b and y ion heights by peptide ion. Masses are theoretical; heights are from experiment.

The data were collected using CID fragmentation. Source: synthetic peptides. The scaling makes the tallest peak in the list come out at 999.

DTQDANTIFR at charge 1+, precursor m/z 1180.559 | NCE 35
435.2714	10	y3
531.2045	10	b5
536.3191	20	y4
650.3621	20	y5
721.3992	799	y6
746.2952	20	b7
836.4261	50	y7
964.4847	20	y8
1065.5323	999	y9

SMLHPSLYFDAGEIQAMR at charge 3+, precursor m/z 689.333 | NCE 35
235.1150	30	b4²⁺
306.1594	160	y2
309.6732	50	y5²⁺
374.1945	20	y6²⁺
377.1966	300	y3
402.7053	40	y7²⁺
438.2238	70	y8²⁺
465.2311	30	b8²⁺
469.2228	40	b4
495.7373	40	y9²⁺
505.2551	629	y4
538.7653	120	b9²⁺
566.2755	50	b5
569.2715	100	y10²⁺
596.2788	340	b10²⁺
618.3392	659	y5
631.7974	829	b11²⁺
650.8032	30	y11²⁺
653.3076	40	b6
660.3081	310	b12²⁺
707.3452	10	y12²⁺
724.8294	999	b13²⁺
747.3818	190	y6
750.8612	10	y13²⁺
766.3916	50	b7
781.3714	919	b14²⁺
799.3876	30	y14²⁺
804.4033	649	y7
845.4007	619	b15²⁺
867.9171	30	y15²⁺
875.4404	140	y8
880.9193	729	b16²⁺
924.4591	20	y16²⁺
929.4550	150	b8
946.4395	549	b17²⁺
990.4673	90	y9
1076.5233	70	b9
1137.5358	10	y10
1191.5503	80	b10
1262.5874	50	b11
1319.6089	20	b12
1448.6515	40	b13

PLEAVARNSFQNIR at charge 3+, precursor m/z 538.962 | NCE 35
211.1441	60	b2
340.1867	30	b3
369.2189	10	b7²⁺
411.2238	30	b4
510.2922	20	b5
517.7781	20	y8²⁺
530.3045	20	y4
553.2967	90	y9²⁺
602.8309	50	y10²⁺
638.3495	140	y11²⁺
677.3729	10	y5
702.8707	999	y12²⁺
759.4128	250	y13²⁺
764.4050	10	y6

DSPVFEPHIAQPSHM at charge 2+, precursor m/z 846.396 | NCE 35
287.1172	50	y2
300.1190	10	b3
374.1493	20	y3
399.1874	50	b4
471.2020	320	y4
509.2504	60	y9²⁺
546.2559	70	b5
547.2693	30	b10²⁺
573.7717	20	y10²⁺
599.2606	40	y5
647.3058	180	y11²⁺
670.2977	210	y6
675.2985	200	b6
696.8401	10	y12²⁺
745.3665	729	y13²⁺
772.3512	210	b7
783.3818	60	y7
788.8824	589	y14²⁺
909.4101	40	b8
920.4407	60	y8
1017.4935	999	y9
1022.4942	160	b9
1093.5312	130	b10
1146.5360	230	y10
1221.5898	400	b11
1293.6045	170	y11
1392.6729	30	y12
1405.6747	40	b13

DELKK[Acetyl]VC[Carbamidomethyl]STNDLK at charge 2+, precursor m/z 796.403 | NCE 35
245.0768	40	b2
260.1969	170	y2
339.1768	60	y6²⁺
358.1609	180	b3
375.2238	30	y3
419.1922	20	y7²⁺
458.2339	400	b7²⁺
486.2558	80	b4
489.2667	70	y4
501.7499	20	b8²⁺
553.7792	110	y9²⁺
590.3144	180	y5
609.2952	50	b10²⁺
617.8267	410	y10²⁺
656.3614	240	b5
666.8087	130	b11²⁺
674.3687	689	y11²⁺
677.3464	210	y6
723.3506	40	b12²⁺
738.8900	260	y12²⁺
755.4298	589	b6
837.3771	729	y7
915.4604	190	b7
936.4455	879	y8
1002.4924	60	b8
1103.5402	20	b9
1106.5510	999	y9
1217.5830	120	b10
1234.6460	130	y10
1332.6100	619	b11
1347.7301	30	y11
1445.6941	180	b12

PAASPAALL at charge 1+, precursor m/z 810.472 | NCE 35
240.1343	80	b3
327.1663	150	b4
424.2191	40	b5
484.3130	509	y5
495.2562	80	b6
566.2933	380	b7
571.3450	120	y6
642.3821	30	y7
679.3774	999	b8
713.4192	60	y8

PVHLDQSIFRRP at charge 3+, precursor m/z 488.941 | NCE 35
197.1284	32	b2
334.1874	43	b3
445.7402	21	b8²⁺
447.2714	21	b4
452.2616	215	y7²⁺
509.7751	107	y8²⁺
562.2984	54	b5
566.3171	193	y9²⁺
634.8466	999	y10²⁺
675.3755	32	b11²⁺
684.3807	107	y11²⁺
690.3569	21	b6

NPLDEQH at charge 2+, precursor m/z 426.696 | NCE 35
156.0768	70	y1
212.1030	170	b2
284.1353	100	y2
321.1481	170	y5²⁺
325.1870	200	b3
369.6745	999	y6²⁺
413.1779	100	y3
440.2140	60	b4
528.2049	460	y4
569.2566	70	b5
641.2889	300	y5
697.3151	40	b6
738.3417	30	y6

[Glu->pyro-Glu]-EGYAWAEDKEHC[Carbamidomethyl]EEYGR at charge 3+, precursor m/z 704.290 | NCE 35
332.1241	110	b3
395.2037	50	y3
403.1612	90	b4
407.1634	10	y6²⁺
475.6929	50	y7²⁺
524.2463	50	y4
540.2142	10	y8²⁺
589.2405	150	b5
604.2617	140	y9²⁺
649.7755	70	b11²⁺
653.2889	70	y5
660.2776	50	b6
661.7751	140	y10²⁺
726.2964	170	y11²⁺
729.7908	20	b12²⁺
761.8150	999	y12²⁺
794.3121	20	b13²⁺
813.3196	120	y6
854.8546	400	y13²⁺
858.8334	20	b14²⁺
890.3732	60	y14²⁺
950.3785	60	y7
1079.4211	30	y8
1161.4847	30	b10